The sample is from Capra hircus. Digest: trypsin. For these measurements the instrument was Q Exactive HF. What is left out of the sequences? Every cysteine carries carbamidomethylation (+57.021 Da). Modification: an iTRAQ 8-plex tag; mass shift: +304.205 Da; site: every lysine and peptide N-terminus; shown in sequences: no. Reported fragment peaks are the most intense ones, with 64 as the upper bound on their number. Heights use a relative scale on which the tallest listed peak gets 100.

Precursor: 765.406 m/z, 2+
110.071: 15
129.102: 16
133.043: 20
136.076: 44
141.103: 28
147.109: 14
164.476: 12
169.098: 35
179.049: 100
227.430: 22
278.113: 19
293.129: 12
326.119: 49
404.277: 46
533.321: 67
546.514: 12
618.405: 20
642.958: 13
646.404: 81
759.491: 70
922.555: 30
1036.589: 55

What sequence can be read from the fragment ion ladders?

A neutral mass of 1528.797 Da follows from the precursor at m/z 765.406 with charge 2+.

Reading from the N-terminal end, the b series starts at a proton (1.007):
b1 404.277: +403.270 = V with the terminal +304.21
b2 533.321: +129.044 = E
b3 646.404: +113.083 = L/I
b4 759.491: +113.087 = L/I
b5 922.555: +163.064 = Y
b6 1036.589: +114.034 = N
MH+ - H2O - last b ion: 475.21 = residues not identified by this step

The steps fix VELLYN<gap 475.21>, where a mass stands for residues that they leave open. L is written for L/I.

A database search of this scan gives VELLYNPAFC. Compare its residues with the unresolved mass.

PAFC[Carbamidomethyl] accounts for the 475.21 gap (calc. 475.189).
Its calculated mass is 1528.790 Da, and the precursor gives 1528.797.

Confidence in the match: near certain, 99%
Fragment annotation:
m/z 133.043: imm(C(cam))
m/z 136.076: imm(Y)
m/z 141.103: internal PA-CO
m/z 169.098: internal PA
m/z 179.049: y1+
m/z 278.113: internal YN
m/z 326.119: y2+
m/z 404.277: b1+
m/z 533.321: b2+
m/z 618.405: a3+
m/z 646.404: b3+
m/z 759.491: b4+
m/z 922.555: b5+
m/z 1036.589: b6+